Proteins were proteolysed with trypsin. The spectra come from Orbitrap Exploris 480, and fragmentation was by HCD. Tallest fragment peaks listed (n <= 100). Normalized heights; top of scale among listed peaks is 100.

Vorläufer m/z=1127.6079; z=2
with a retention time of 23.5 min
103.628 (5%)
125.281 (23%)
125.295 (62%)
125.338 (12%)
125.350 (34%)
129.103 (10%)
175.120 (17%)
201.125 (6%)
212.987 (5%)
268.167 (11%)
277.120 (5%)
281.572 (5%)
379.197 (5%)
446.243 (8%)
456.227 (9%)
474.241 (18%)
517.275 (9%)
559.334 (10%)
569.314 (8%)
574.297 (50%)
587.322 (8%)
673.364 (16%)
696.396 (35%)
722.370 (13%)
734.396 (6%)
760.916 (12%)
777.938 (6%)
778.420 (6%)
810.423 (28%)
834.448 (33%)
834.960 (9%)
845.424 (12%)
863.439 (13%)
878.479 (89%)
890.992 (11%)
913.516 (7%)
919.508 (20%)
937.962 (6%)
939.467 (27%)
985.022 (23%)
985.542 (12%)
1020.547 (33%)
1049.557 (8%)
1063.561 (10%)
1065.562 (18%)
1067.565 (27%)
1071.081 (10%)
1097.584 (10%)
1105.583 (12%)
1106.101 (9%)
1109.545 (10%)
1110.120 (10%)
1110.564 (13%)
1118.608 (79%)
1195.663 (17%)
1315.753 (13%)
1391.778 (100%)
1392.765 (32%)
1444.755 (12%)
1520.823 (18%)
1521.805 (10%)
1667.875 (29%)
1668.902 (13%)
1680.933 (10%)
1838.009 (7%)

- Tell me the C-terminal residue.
  Arginine (R)

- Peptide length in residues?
  Its length is 21 residues.

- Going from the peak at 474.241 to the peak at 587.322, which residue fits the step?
  The step is 113.081; leucine or isoleucine (L/I) has residue mass 113.084 and matches it.

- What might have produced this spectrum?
  LTAMGIFEPVKKEHVGPASSR (very high)

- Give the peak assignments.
  y1 = 175.120 | b3-18 = 268.167 | FE internal = 277.120 | a5 = 446.243 | b5-18 = 456.227 | b5 = 474.241 | y5 = 517.275 | a6 = 559.334 | b6-18 = 569.314 | y6 = 574.297 | b6 = 587.322 | y7 = 673.364 | y13(2+) = 696.396 | b7 = 734.396 | y14(2+) = 760.916 | y8 = 810.423 | y15(2+) = 834.448 | b8-18 = 845.424 | b8 = 863.439 | y16(2+) = 890.992 | y17(2+) = 919.508 | y9 = 939.467 | y18(2+) = 985.022 | y19(2+) = 1020.547 | y10-18 = 1049.557 | y10 = 1067.565 | y20(2+) = 1071.081 | parent-18(2+) = 1118.608 | y11 = 1195.663 | b12 = 1315.753 | y13 = 1391.778 | y14 = 1520.823 | y15 = 1667.875 | b15 = 1680.933 | y17 = 1838.009

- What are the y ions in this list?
  y1, y5, y6, y7, y8, y9, y10, y11, y13, y14, y15, y16, y17, y18, y19 and y20.

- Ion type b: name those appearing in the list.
  b5, b6, b7, b8, b12 and b15.

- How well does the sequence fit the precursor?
  Expected m/z 1127.6043; deviation +3.2 ppm.

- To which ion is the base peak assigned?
  The ion y13 gives the peak at m/z 1391.778; it corresponds to the last 13 residues (PVKKEHVGPASSR), charge 1+.